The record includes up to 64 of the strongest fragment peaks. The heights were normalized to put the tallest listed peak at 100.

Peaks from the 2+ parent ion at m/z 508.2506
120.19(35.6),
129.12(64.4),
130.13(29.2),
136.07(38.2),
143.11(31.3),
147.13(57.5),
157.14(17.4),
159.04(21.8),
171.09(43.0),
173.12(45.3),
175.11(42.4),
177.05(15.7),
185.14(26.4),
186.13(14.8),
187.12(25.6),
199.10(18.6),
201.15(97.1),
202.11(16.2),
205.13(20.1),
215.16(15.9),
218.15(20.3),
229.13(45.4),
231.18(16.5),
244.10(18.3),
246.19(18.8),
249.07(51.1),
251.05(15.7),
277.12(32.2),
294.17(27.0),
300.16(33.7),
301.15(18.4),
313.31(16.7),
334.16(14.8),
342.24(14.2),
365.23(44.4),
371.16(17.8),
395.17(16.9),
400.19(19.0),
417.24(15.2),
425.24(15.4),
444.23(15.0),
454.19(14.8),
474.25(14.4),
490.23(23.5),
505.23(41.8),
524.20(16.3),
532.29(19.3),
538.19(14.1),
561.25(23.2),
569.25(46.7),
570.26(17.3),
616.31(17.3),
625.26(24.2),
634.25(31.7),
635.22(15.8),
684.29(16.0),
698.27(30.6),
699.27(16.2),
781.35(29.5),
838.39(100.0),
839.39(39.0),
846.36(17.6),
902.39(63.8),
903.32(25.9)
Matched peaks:
147.13 y1 +K
218.15 y2 +A
365.23 y3 +F
569.25 y5 +GM(+15.99)
698.27 y6 +E
902.39 y8 +GF
171.09 b2 +IG
129.12 y1-H2O
300.16 b3-H2O
143.11 a2
120.19 imm F
570.26 y5+i
699.27 y6+i
903.32 y8+i
Hits:
* IGFEGM(+15.99)FAK	confident, 99%
Formula: C47H70N10O13S; Calculated mass: 1014.4845 Da; Mass error: +2.2 ppm; Backbone bonds with an ion: 7 of 8; Species: Mus musculus; Measured neutral mass: 1014.487 Da

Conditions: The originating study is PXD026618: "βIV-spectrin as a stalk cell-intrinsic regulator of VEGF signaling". Species of origin: Mus musculus. Sample details: material: endothelial cells. The instrument was Orbitrap Fusion Lumos. Fragments were measured at unit resolution, so match them within 0.5 m/z.